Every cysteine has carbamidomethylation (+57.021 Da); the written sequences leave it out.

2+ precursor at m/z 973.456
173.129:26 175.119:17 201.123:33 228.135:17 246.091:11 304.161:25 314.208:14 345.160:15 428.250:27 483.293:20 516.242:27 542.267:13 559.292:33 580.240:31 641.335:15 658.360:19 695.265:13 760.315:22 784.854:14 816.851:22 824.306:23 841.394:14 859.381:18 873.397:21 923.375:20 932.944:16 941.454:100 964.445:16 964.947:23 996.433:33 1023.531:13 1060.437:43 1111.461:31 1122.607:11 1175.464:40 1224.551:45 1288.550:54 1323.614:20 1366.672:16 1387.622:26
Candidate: SLINMVLDHVEDM[Oxidation]EER
Match confidence: 99%
Other possibilities: none
Modified residues: oxidation on M13
Molecular formula: C80H132N22O30S2
Monoisotopic mass: 1944.8921 Da
Intensity explained: 96%
Cleavages seen: 13 of 15
Protein's organism: Homo sapiens
Order taken from the database: S1-L2, M13-E14
Peak annotations: 175.119: y1, 304.161: y2, 580.240: y4, 695.265: y5, 824.306: y6, 923.375: y7, 1060.437: y8, 1175.464: y9, 1288.550: y10, 1387.622: y11, 816.851: y13²⁺, 873.397: y14²⁺, 201.123: b2, 314.208: b3, 428.250: b4, 559.292: b5, 658.360: b6, 1023.531: b9, 1122.607: b10, 1366.672: b12, 516.242: y4-CH4SO, 760.315: y6-CH4SO, 859.381: y7-CH4SO, 996.433: y8-CH4SO, 1111.461: y9-CH4SO, 1224.551: y10-CH4SO, 1323.614: y11-CH4SO, 784.854: y13-CH4SO²⁺, 841.394: y14-CH4SO²⁺, 542.267: b5-NH3, 641.335: b6-NH3, 173.129: a2, 941.454: precursor-CH4SO²⁺, 964.445: precursor-H2O²⁺, 964.947: precursor-NH3²⁺, 228.135: int. IN, 246.091: int. NM, 345.160: int. NMV

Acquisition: The material is from Homo sapiens. Digestion protease: trypsin. The peptide ions were fragmented by HCD.